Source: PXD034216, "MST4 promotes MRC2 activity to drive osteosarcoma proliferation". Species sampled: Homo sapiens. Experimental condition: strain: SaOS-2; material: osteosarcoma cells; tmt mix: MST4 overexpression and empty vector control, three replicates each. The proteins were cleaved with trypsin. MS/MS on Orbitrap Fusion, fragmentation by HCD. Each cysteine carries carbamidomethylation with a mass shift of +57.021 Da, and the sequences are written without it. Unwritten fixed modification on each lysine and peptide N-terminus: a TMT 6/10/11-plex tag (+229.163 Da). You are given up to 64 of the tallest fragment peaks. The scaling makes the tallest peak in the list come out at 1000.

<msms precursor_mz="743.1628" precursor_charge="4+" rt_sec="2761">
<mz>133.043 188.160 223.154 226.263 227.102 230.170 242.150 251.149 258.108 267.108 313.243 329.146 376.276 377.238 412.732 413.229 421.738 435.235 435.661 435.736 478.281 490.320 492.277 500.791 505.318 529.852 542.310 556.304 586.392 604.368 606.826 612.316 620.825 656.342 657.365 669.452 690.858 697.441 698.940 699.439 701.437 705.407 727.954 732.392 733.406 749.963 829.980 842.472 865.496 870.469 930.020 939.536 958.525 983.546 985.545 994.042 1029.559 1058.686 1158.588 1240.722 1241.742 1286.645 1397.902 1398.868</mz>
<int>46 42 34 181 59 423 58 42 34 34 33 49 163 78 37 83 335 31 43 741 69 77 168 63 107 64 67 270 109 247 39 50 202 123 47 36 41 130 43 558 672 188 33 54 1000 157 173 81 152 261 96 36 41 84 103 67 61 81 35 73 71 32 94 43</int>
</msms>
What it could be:
#1 FLNEHLQEACTPELKPVEK - 99%
Monoisotopic mass: 2968.6301 Da
Backbone bonds with an ion: 16 of 18
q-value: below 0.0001
Source protein: Activating signal cointegrator 1 complex subunit 3 (ASCC3, Q8N3C0)
Species: Homo sapiens
Order not fixed by the main ion series: P12-E13, P16-V17
Annotated peaks:
ion	m/z
C(cam) immonium	133.043
HL-CO internal	223.154
PE internal	227.102
tag ion	230.170
LQ internal	242.150
HL internal	251.149
QE internal	258.108
EH internal	267.108
QEA internal	329.146
y1	376.276
b1	377.238
b5^2	435.736
b2	490.320
b6^2	492.277
y2	505.318
y5^2	529.852
b7^2	556.304
y6^2	586.392
b3	604.368
b8-NH3^2	612.316
b8^2	620.825
b9^2	656.342
PELK internal	697.441
y8^2	699.439
y4	701.437
a4	705.407
b4	733.406
y9^2	749.963
y10^2	829.980
a5	842.472
y11^2	865.496
b5	870.469
y12^2	930.020
b6	983.546
y13-NH3^2	985.545
y13^2	994.042
y5	1058.686